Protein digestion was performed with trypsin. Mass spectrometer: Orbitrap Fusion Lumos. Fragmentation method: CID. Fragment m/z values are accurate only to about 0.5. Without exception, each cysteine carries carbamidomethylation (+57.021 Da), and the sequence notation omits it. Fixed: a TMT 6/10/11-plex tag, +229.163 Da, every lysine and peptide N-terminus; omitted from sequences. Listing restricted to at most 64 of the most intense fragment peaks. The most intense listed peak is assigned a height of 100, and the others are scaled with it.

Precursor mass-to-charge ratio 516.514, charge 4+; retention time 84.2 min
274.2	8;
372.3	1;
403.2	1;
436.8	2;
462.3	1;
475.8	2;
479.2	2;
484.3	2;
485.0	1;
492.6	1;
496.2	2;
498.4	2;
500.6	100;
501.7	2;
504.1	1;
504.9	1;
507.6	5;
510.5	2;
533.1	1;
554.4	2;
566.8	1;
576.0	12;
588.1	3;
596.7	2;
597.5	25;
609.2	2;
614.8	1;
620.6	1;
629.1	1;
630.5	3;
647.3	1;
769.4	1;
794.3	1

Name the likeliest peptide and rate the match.
1. DRLEEVREQM(ox)EEVR	very strong, 99%

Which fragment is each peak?
274.2: y2 | 597.5: b3-NH3 or b12(3+)

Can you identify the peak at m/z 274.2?
The signal at m/z 274.2 is annotated y2: the last 2 residues (VR), charge 1+.